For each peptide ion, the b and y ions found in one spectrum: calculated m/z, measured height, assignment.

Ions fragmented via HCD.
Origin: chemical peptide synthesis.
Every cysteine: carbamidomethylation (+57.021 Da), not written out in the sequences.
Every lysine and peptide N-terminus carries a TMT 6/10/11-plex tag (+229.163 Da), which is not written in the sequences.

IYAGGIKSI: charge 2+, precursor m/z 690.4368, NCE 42
219.134  10 "y2"
343.254  1000 "b1"
506.318  510 "b2"
576.392  400 "y3"
577.355  240 "b3"
581.373  100 "b7²⁺"
624.889  20 "b8²⁺"
634.376  280 "b4"
689.476  70 "y4"
691.398  450 "b5"
746.497  100 "y5"
803.519  280 "y6"
804.482  250 "b6"
874.556  210 "y7"
1037.619  300 "y8"

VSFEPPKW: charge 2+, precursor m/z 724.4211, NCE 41
205.097  10 "y1"
329.239  350 "b1"
378.734  20 "y4²⁺"
416.271  420 "b2"
562.355  180 "y2"
563.339  300 "b3"
622.376  50 "b7²⁺"
659.408  460 "y3"
692.382  550 "b4"
756.461  1000 "y4"
789.434  90 "b5"
885.503  50 "y5"
886.487  20 "b6"
1032.572  20 "y6"
1119.604  60 "y7"

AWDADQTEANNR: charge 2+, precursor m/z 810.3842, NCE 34
175.119  280 "y1"
289.162  60 "y2"
301.207  630 "b1"
403.205  70 "y3"
474.242  460 "y4"
487.287  200 "b2"
602.314  1000 "b3"
673.351  160 "b4"
704.332  110 "y6"
788.378  950 "b5"
832.391  880 "y7"
916.436  190 "b6"
947.418  140 "y8"
1017.484  90 "b7"
1018.455  700 "y9"
1133.482  260 "y10"
1146.526  210 "b8"
1217.564  70 "b9"
1319.561  290 "y11"
1331.607  70 "b10"
1445.649  110 "b11"

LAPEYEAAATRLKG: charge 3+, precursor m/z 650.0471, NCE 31
343.254  520 "b1"
414.291  700 "b2"
433.297  200 "y2"
437.787  40 "y6²⁺"
473.306  30 "y7²⁺"
508.824  920 "y8²⁺"
546.381  240 "y3"
640.387  400 "b4"
654.877  480 "y10²⁺"
701.880  130 "b11²⁺"
719.399  30 "y11²⁺"
758.422  30 "b12²⁺"
767.925  1000 "y12²⁺"
803.450  810 "b5"
932.493  250 "b6"
1003.530  60 "b7"
1074.567  60 "b8"

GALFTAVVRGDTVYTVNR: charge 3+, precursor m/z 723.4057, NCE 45
120.081  550 "imm F"
175.119  1000 "y1"
287.192  330 "b1"
289.162  140 "y2"
358.229  560 "b2"
388.230  110 "y3"
471.313  880 "b3"
484.246  40 "y8²⁺"
489.278  130 "y4"
572.856  50 "b9²⁺"
590.807  10 "y10²⁺"
601.366  40 "b10²⁺"
618.381  620 "b4"
640.341  20 "y11²⁺"
652.341  200 "y5"
658.880  550 "b11²⁺"
709.404  310 "b12²⁺"
719.429  620 "b5"
725.394  20 "y13²⁺"
751.410  110 "y6"
758.938  140 "b13²⁺"
775.918  20 "y14²⁺"
790.466  620 "b6"
840.470  60 "b14²⁺"
849.452  10 "y15²⁺"
852.457  440 "y7"
889.534  230 "b7"
967.484  60 "y8"
988.603  80 "b8"
997.549  50 "b17²⁺"
1024.506  270 "y9"
1316.752  30 "b11"

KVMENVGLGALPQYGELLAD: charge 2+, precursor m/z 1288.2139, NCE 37
205.082  21 "y2"
318.166  10 "y3"
587.428  292 "b1"
686.497  177 "b2"
729.431  1000 "b10²⁺"
780.377  10 "y7"
785.973  281 "b11²⁺"
817.537  125 "b3"
898.529  21 "b13²⁺"
946.580  167 "b4"
1005.489  31 "y9"
1060.623  333 "b5"
1073.093  21 "b16²⁺"
1159.691  229 "b6"
1216.712  198 "b7"
1329.797  156 "b8"
1386.818  229 "b9"
1457.855  386 "b10"
1570.939  208 "b11"

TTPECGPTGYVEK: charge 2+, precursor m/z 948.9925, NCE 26
331.218  320 "b1"
376.276  480 "y1"
432.266  1000 "b2"
505.318  300 "y2"
604.387  170 "y3"
620.316  20 "y9²⁺"
658.361  280 "b4"
733.363  330 "y11²⁺"
767.450  100 "y4"
783.887  260 "y12²⁺"
818.392  230 "b5"
824.472  160 "y5"
875.413  190 "b6"
1022.572  180 "y7"
1073.513  80 "b8"
1079.593  260 "y8"
1130.535  70 "b9"
1239.624  250 "y9"
1293.598  130 "b10"
1368.667  40 "y10"
1392.667  150 "b11"
1465.719  850 "y11"
1521.709  300 "b12"
1566.767  190 "y12"